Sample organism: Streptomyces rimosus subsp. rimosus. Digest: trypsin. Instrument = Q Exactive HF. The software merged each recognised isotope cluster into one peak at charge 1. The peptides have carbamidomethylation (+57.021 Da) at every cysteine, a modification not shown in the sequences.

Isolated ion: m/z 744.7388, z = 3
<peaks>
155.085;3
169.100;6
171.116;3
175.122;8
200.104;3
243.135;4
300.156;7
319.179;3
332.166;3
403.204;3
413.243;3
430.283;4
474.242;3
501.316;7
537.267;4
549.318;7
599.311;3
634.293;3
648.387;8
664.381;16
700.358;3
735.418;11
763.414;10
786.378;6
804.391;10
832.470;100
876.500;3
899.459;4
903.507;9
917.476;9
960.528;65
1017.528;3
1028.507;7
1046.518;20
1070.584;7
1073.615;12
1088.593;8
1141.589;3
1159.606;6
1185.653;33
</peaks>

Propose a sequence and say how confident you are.
AAGFTADGLLELLGAPAYAALAR
Est. probability: 0.99

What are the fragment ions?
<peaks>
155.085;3 ?
169.100;6 ?
171.116;3 ?
175.122;8 ?
200.104;3 b3
243.135;4 int. LE
300.156;7 ?
319.179;3 ?
332.166;3 ?
403.204;3 ?
413.243;3 int. GLLE
430.283;4 y4
474.242;3 ?
501.316;7 y5
537.267;4 ?
549.318;7 ?
599.311;3 ?
634.293;3 ?
648.387;8 ?
664.381;16 y6
700.358;3 ?
735.418;11 y7
763.414;10 ?
786.378;6 b9-H2O
804.391;10 b9
832.470;100 y8
876.500;3 ?
899.459;4 b10-H2O
903.507;9 y9
917.476;9 b10
960.528;65 y10
1017.528;3 ?
1028.507;7 b11-H2O
1046.518;20 b11
1070.584;7 ?
1073.615;12 y11
1088.593;8 ?
1141.589;3 b12-H2O
1159.606;6 b12
1185.653;33 ?
</peaks>

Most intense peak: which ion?
Assignment for m/z 832.470: y8, i.e. the last 8 residues (PAYAALAR), charge 1+.

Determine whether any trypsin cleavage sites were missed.
None were missed.